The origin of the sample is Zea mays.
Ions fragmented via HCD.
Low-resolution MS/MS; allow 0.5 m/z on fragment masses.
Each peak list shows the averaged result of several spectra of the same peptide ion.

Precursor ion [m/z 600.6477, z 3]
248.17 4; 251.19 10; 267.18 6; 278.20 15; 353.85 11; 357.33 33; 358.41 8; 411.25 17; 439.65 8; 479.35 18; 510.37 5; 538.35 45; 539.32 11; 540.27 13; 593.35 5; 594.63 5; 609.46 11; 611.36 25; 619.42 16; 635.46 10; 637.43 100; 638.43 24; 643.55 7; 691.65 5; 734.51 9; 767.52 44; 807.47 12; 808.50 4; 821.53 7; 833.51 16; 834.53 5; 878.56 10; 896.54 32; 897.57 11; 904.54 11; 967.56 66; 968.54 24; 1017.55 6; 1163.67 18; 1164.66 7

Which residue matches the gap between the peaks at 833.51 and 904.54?
The residue mass of alanine (A) is 71.04, which matches the gap of 71.03.

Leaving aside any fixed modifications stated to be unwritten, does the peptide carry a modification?
Modifications to report: none.

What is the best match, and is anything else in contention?
  ASHLEVPVAEGSHEPLK | 0.99

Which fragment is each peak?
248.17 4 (?); 251.19 10 (?); 267.18 6 (?); 278.20 15 (b3-H2O); 353.85 11 (?); 357.33 33 (y3); 358.41 8 (y3 M+1); 411.25 17 (?); 439.65 8 (?); 479.35 18 (?); 510.37 5 (a5); 538.35 45 (b5); 539.32 11 (b5 M+1); 540.27 13 (?); 593.35 5 (?); 594.63 5 (?); 609.46 11 (a6); 611.36 25 (?); 619.42 16 (b6-H2O); 635.46 10 (?); 637.43 100 (b6); 638.43 24 (b6 M+1); 643.55 7 (?); 691.65 5 (?); 734.51 9 (b7); 767.52 44 (y7); 807.47 12 (?); 808.50 4 (?); 821.53 7 (y15++); 833.51 16 (b8); 834.53 5 (b8 M+1); 878.56 10 (?); 896.54 32 (y8); 897.57 11 (y8 M+1); 904.54 11 (b9); 967.56 66 (y9); 968.54 24 (y9 M+1); 1017.55 6 (?); 1163.67 18 (y11); 1164.66 7 (y11 M+1)

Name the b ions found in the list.
b5, b6, b7, b8 and b9.

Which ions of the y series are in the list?
y3, y7, y8, y9, y11 and y15.